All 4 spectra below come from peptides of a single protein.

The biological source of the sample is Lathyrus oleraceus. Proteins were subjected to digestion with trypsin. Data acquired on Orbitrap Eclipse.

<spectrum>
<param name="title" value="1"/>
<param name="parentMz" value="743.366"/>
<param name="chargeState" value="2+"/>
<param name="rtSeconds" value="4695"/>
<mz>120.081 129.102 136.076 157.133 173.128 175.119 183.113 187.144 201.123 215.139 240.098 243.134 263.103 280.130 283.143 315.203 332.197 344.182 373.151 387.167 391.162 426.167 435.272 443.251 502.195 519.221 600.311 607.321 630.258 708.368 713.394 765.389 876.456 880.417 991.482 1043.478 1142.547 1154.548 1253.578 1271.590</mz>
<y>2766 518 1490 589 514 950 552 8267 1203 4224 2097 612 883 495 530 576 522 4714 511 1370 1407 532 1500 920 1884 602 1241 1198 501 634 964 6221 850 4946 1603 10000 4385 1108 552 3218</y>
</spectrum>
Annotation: Imm-F 120.081; Imm-Y 136.076; y1 175.119; a2 187.144; b2 215.139; int. LE 243.134; int. DF 263.103; b3 344.182; y3 435.272; b4 443.251; y5 607.321; y6 708.368; y7 765.389; y8 880.417; y9 1043.478; y10 1142.547; y11-H2O 1253.578; y11 1271.590
Best match: TLEVYDGTGDFLR (confidence 0.99)

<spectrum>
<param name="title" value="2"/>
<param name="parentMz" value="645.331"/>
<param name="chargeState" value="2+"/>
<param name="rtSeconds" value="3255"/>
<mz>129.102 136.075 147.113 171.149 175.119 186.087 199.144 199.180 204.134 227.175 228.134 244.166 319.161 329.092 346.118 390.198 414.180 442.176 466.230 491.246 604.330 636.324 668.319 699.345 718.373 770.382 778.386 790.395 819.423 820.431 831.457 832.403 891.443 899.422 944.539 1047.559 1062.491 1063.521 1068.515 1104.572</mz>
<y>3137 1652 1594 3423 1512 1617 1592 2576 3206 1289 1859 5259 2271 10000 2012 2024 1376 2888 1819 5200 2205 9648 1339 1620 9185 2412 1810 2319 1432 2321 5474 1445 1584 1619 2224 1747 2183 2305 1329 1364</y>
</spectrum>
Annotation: y1-H2O 129.102; y1 147.113; b2 186.087; int. LI-CO 199.180; y2 204.134; int. LI 227.175; int. IN 228.134; y3 319.161; b3-NH3 329.092; b3 346.118; y4 390.198; b4-NH3 442.176; y5 491.246; y6 604.330; precursor-H2O²⁺ 636.324; b6-H2O 668.319; y7 718.373; y8 831.457; y9 944.539; b10-H2O 1068.515; y10 1104.572
Best match: QGC[Carbamidomethyl]LINITADGK (confidence 0.99)

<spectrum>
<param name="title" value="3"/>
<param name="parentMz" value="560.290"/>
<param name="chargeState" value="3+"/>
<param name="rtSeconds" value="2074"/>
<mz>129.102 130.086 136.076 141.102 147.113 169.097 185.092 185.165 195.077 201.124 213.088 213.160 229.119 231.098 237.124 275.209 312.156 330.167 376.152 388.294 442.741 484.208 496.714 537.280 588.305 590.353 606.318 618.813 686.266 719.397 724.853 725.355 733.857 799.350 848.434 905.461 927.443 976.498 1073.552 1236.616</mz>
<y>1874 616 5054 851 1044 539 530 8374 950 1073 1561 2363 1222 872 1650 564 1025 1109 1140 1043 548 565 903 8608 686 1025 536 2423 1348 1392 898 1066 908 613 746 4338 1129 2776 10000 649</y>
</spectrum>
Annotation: y1-H2O 129.102; y1-NH3 130.086; Imm-Y 136.076; int. PA-CO 141.102; y1 147.113; int. PA 169.097; a2 185.165; int. VE-CO 201.124; int. ET-H2O 213.088; b2 213.160; int. VE 229.119; int. ET 231.098; y2 275.209; int. VET-H2O 312.156; int. VET 330.167; y3 388.294; int. PAGEE 484.208; y10²⁺ 537.280; b5-H2O 588.305; y5 590.353; b5 606.318; y11²⁺ 618.813; y6 719.397; y13-H2O²⁺ 724.853; y13-H2O²⁺ 13C 725.355; y13²⁺ 733.857; y7 848.434; y8 905.461; y9 976.498; y10 1073.552; y11 1236.616
Best match: IVETYPAGEESDLKK (confidence 0.99)

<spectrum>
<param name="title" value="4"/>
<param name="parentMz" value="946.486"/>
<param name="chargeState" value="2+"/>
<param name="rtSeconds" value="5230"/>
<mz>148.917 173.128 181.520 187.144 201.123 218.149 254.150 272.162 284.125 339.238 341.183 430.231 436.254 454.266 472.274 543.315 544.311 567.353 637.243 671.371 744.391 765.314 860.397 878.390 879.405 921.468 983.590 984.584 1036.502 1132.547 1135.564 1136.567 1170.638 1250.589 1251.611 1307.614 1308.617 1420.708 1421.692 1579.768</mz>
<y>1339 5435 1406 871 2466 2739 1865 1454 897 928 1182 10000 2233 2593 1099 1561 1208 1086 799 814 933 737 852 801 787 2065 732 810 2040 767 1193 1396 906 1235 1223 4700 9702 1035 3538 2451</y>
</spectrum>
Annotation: a2 173.128; b2 201.123; y2 218.149; int. IGT-H2O 254.150; int. IGT 272.162; int. PDA 284.125; y4 430.231; b5-H2O 454.266; b5 472.274; y5 543.315; b6-H2O 567.353; y6 671.371; y8 921.468; y9 1036.502; y10 1135.564; y10 13C 1136.567; y11 1250.589; y12 1307.614; y13 1420.708
Best match: SIIGTIGDVDSYQLPDAK (confidence 0.99)

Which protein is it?
Peptidase M16C associated domain-containing protein (KIW84_046508, A0A9D4XR61, Pisum sativum).

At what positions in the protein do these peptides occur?
IVETYPAGEESDLKK (352-366), QGCLINITADGK (825-836), TLEVYDGTGDFLR (950-962), SIIGTIGDVDSYQLPDAK (974-991).

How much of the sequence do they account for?
The peptides include 58 of the 1065 residues of the protein (5%).